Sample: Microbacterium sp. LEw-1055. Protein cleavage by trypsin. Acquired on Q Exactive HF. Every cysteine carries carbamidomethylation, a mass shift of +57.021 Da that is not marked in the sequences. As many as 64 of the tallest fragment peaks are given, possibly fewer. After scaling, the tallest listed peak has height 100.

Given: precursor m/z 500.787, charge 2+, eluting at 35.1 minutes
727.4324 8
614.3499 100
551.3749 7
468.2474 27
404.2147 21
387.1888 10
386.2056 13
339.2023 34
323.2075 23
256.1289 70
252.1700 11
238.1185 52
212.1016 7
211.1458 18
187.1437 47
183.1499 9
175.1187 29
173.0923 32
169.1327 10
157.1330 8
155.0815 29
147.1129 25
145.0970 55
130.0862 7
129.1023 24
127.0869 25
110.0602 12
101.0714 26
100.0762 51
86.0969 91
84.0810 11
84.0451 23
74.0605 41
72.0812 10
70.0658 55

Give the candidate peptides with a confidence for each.
ATTLPLQEK (high, 99%)

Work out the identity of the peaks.
70.0658 (imm(P)), 74.0605 (imm(T)), 84.0451 (imm(E-H2O)), 84.0810 (imm(K-NH3)), 86.0969 (imm(L/I)), 101.0714 (imm(Q)), 129.1023 (y1-H2O+), 130.0862 (y1-NH3+), 145.0970 (a2+), 147.1129 (y1+), 155.0815 (b2-H2O+), 173.0923 (b2+), 183.1499 (int LP-CO), 211.1458 (int LP), 256.1289 (b3-H2O+), 339.2023 (int PLQ), 386.2056 (y3-H2O+), 387.1888 (y3-NH3+), 404.2147 (y3+), 468.2474 (int PLQE), 614.3499 (y5+), 727.4324 (y6+)